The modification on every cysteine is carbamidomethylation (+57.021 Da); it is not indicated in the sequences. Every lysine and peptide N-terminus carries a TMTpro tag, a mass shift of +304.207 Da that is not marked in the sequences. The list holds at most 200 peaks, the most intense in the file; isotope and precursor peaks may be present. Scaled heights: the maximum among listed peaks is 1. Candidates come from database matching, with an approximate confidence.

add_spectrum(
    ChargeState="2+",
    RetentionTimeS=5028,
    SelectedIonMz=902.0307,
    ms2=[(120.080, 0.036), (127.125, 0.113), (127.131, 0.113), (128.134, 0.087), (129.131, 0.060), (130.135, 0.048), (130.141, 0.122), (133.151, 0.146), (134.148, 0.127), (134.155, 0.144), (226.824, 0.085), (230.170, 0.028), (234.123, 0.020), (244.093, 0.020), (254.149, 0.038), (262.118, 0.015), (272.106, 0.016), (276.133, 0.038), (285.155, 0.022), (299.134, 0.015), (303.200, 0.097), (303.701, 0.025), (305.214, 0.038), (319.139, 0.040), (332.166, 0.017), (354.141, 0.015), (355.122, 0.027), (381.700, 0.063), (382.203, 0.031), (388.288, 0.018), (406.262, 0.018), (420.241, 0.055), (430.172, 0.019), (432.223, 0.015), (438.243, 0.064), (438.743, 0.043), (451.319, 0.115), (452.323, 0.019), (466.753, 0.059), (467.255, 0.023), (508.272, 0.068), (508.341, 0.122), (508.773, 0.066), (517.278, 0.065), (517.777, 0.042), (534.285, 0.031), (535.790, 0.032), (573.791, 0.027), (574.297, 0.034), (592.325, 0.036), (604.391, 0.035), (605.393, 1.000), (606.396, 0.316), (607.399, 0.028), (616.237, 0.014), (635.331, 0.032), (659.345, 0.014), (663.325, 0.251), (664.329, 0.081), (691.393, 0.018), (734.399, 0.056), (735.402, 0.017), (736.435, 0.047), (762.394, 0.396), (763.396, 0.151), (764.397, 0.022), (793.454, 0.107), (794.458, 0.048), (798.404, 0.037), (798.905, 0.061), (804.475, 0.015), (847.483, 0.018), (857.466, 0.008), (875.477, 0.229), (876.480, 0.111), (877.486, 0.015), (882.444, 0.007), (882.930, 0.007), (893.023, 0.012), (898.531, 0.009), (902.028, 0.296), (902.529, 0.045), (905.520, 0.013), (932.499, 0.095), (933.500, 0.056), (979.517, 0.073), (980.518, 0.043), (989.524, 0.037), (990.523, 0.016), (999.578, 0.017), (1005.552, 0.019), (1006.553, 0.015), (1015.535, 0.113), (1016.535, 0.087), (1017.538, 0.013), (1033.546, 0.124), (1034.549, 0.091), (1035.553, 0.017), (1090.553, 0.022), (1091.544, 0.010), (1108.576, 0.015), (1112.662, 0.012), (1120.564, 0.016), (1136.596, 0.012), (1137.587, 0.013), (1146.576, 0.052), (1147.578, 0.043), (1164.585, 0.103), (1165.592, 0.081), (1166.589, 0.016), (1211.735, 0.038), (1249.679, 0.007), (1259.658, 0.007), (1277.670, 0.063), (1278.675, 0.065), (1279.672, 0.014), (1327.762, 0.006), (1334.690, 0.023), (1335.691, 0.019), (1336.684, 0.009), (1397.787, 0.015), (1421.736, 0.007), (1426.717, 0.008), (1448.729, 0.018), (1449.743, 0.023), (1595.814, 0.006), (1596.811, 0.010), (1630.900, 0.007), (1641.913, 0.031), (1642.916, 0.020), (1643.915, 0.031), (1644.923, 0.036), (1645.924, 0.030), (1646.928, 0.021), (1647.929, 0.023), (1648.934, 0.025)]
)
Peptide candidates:
1) TADVITLAPSEILR	90%
Formula: C74[13C]7H140N18[15N]2O25 | Calculated monoisotopic mass: 1802.0474 Da | Precursor error: -0.3 ppm | Matched intensity: 20% | Backbone bonds with an ion: 5 of 13 | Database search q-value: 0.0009 | Protein match: Putative cAMP-dependent protein kinase (Bd1502, Q6MMX0) | Location: 246-259
Fragment matches: y8 = 898.531, y9 = 999.578, y10 = 1112.662, y11 = 1211.735, y13 = 1397.787, b1 = 406.262, b3 = 592.325, b4 = 691.393, b5 = 804.475, b6 = 905.520, prec-18^2 = 893.023, prec^2 = 902.028, intact tag = 305.214, reporter = 127.125, reporter = 127.131, reporter = 128.134, reporter = 129.131, reporter = 130.135, reporter = 130.141, reporter = 133.151, reporter = 134.148, reporter = 134.155, prec^2 iso1 = 902.529
Likely interfering peptide: DNEVLGTMIGNFQGEGMPGK (3+, m/z 901.46): y1 = 451.319, y2 = 508.341, b2 = 534.285, y3 = 605.393, b3 = 663.325, y4 = 736.435, b4 = 762.394, y5 = 793.454, b5 = 875.477, b6 = 932.499, y7 = 979.517, b7 = 1033.546, b8 = 1164.585, b9 = 1277.670, b10 = 1334.690, b11 = 1448.729

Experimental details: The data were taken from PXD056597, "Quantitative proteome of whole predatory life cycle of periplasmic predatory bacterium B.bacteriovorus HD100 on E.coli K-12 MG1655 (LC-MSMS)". The sample derives from Bdellovibrio bacteriovorus HD100. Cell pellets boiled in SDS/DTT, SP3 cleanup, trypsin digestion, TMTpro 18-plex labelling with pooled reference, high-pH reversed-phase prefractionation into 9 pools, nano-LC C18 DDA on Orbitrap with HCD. Sample details: strain: HD100 and K-12 MG1655; material: cell pellet; genotype: wild type; medium: Ca/HEPES buffer. The digest was prepared with trypsin. Tandem mass spectra were obtained on Orbitrap Fusion Lumos.